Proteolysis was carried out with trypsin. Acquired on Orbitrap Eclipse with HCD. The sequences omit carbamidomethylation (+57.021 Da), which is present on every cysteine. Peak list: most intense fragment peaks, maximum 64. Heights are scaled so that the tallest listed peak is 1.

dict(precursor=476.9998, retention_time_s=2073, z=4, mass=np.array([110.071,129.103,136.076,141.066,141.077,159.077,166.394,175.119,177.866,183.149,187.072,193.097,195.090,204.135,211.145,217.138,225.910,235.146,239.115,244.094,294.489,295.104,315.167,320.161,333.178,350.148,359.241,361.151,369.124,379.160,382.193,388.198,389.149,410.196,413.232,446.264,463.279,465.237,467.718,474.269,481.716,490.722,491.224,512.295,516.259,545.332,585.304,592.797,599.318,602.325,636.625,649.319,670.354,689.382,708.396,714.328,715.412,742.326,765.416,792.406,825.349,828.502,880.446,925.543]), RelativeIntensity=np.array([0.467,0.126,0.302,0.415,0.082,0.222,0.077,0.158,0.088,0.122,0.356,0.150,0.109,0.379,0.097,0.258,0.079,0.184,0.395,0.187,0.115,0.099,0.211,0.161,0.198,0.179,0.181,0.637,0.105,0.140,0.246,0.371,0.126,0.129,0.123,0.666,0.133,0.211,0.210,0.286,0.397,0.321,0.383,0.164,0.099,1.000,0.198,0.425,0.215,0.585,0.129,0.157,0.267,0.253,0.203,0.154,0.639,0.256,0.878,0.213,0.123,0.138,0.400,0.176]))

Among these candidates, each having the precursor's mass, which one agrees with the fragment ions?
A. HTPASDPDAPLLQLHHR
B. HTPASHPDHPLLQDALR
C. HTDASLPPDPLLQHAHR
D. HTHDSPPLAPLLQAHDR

B; HTPASHPDHPLLQDALR. Matched fragment ions of the b and y series: 2 for A, 11 for B, 4 for C and 3 for D.

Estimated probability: 0.99
Assigned peaks:
immonium H 110.071
y1 175.119
b2 239.115
HPD internal 350.148
y3 359.241
y8^2+ 463.279
y4 474.269
b9-18^2+ 481.716
b9^2+ 490.722
b9^2+ M+1 491.224
b14^3+ 516.259
y5-17 585.304
y5 602.325
y6 715.412
y7 828.502
y8 925.543
Another precursor seems to contribute: ADGYVLEGK [z=2] - b2 187.072, y2 204.135, b3 244.094, y3 333.178, y4 446.264, y5 545.332, y6 708.396, y7 765.416, y8 880.446